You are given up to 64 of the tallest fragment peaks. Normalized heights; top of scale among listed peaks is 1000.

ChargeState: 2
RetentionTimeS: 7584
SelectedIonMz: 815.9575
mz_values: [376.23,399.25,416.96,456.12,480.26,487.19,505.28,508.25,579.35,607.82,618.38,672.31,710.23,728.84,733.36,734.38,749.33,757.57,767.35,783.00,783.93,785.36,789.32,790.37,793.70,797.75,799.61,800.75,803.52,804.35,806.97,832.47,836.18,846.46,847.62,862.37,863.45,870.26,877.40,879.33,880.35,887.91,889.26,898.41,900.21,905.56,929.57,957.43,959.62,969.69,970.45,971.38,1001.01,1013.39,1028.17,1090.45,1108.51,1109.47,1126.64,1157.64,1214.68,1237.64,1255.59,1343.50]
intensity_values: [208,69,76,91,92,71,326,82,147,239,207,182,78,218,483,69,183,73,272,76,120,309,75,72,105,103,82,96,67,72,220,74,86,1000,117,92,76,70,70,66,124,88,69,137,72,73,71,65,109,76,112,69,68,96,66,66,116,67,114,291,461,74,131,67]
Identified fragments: 376.23 (y1) | 505.28 (y2) | 618.38 (y3) | 733.36 (y4) | 846.46 (y5) | 959.62 (y6) | 480.26 (y6^2) | 1157.64 (y8) | 579.35 (y8^2) | 1214.68 (y9) | 607.82 (y9^2) | 728.84 (y11^2) | 672.31 (b7) | 785.36 (b8) | 898.41 (b9) | 1013.39 (b10) | 1126.64 (b11) | 1255.59 (b12) | 487.19 (y2-18) | 399.25 (b4-18) | 456.12 (b5-18) | 767.35 (b8-18) | 880.35 (b9-18) | 1108.51 (b11-18) | 1237.64 (b12-18) | 806.97 (precursor-18^2) | 734.38 (y4 M+1) | 847.62 (y5 M+1) | 1109.47 (b11-18 M+1)
Best match: SSLEGPTILDIEK[TMT6plex] (confidence 99%)
Calculated mass: 1629.9028 Da
Mass error: -1.4 ppm
Protein match: Cytoplasmic FMR1-interacting protein 1 (CYFIP1, Q7L576)
Location: 582-594
Organism: Homo sapiens
Residues whose order the peaks leave open: L3-E4, P6-T7

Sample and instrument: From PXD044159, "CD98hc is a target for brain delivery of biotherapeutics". The sample material stems from Homo sapiens. Protein cleavage by trypsin. Instrument: Orbitrap Fusion, CID. MS2 resolution: low (0.5 m/z tolerance).